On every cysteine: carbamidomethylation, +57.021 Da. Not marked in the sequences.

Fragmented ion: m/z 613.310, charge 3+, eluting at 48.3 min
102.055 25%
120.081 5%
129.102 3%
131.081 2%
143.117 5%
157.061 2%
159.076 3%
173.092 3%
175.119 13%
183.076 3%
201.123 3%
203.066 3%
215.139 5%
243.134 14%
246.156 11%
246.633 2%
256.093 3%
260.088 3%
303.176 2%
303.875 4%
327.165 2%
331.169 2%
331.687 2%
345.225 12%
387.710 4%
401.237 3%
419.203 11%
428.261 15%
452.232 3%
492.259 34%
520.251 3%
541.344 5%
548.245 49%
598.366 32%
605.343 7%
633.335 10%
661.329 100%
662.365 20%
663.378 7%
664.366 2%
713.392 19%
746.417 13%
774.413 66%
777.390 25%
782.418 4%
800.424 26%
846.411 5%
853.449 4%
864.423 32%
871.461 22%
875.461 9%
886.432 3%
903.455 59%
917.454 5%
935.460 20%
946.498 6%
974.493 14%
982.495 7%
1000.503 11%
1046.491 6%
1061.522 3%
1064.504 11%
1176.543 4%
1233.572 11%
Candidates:
* RFDEILEASDGIM[Oxidation]VAR: firm
Mods: oxidation on M13 | Theoretical neutral mass: 1836.9040 Da | Share of listed intensity explained: 93% | From protein: Pyruvate kinase PKM (PKM, P14618) | Precursor neutral mass: 1836.908 Da
Fragment assignments: 102.055 imm(E), 120.081 imm(F), 131.081 internal AS-28, 159.076 internal AS, 175.119 y1, 203.066 internal SD, 215.139 internal EI-28, 243.134 internal EI, 246.156 y2, 246.633 y4^2, 260.088 internal SDG, 303.176 y5^2, 331.169 b5^2, 331.687 y6^2, 345.225 y3, 387.710 b6^2, 419.203 b3, 428.261 y4-64, 452.232 b7^2, 492.259 y4, 520.251 a4, 541.344 y5-64, 548.245 b4, 598.366 y6-64, 605.343 y5, 633.335 a5, 661.329 b5, 662.365 y6, 713.392 y7-64, 746.417 a6, 774.413 b6, 777.390 y7, 800.424 y8-64, 846.411 y8-18, 864.423 y8, 871.461 y9-64, 875.461 a7, 886.432 b7-17, 903.455 b7, 917.454 y9-18, 935.460 y9, 946.498 a8, 974.493 b8, 1000.503 y10-64, 1046.491 y10-18, 1061.522 b9, 1064.504 y10, 1176.543 b10, 1233.572 b11

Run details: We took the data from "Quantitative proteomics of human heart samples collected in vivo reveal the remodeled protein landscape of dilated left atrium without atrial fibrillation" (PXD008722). The specimen is from Homo sapiens. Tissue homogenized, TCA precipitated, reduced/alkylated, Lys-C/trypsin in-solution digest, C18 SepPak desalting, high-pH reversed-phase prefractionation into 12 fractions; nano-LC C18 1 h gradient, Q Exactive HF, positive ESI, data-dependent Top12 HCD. Sample conditions: material: right atrium biopsy; clinical group: mitral valve regurgitation; fraction: 11. For digestion, trypsin was used. MS2 fragmentation method: HCD.